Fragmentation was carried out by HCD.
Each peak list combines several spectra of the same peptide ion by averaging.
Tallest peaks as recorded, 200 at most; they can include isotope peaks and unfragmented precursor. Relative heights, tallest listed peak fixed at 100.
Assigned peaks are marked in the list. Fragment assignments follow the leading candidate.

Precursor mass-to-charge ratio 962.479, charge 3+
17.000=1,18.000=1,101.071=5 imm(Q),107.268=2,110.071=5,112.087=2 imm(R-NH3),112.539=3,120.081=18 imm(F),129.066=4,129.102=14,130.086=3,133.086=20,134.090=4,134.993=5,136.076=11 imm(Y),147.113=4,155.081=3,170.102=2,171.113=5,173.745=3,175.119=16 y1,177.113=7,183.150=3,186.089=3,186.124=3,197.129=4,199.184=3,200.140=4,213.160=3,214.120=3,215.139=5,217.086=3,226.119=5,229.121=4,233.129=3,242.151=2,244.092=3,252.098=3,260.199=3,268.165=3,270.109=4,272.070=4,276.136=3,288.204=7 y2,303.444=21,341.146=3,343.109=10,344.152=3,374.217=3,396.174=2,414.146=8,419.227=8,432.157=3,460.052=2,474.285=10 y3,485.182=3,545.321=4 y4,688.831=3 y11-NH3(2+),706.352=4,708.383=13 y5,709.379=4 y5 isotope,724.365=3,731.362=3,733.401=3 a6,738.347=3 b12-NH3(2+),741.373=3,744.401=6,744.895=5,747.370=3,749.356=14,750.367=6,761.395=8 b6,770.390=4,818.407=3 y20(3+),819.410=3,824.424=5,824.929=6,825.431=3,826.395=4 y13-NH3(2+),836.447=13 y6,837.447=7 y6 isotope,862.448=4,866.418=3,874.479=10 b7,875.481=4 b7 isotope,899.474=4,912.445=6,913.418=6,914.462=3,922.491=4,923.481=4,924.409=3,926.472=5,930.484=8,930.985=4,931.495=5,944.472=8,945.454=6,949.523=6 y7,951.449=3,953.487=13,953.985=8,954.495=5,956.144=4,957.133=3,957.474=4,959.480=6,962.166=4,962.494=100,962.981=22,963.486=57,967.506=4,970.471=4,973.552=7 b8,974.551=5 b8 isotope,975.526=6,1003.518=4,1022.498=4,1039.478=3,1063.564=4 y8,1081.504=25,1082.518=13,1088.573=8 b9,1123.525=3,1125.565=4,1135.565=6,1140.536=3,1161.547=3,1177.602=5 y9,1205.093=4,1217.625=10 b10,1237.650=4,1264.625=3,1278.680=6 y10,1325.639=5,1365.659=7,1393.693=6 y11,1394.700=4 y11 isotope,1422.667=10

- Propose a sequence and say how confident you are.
  ERFTNILVDEFQDTNNIQYAWIR (prob. 0.99)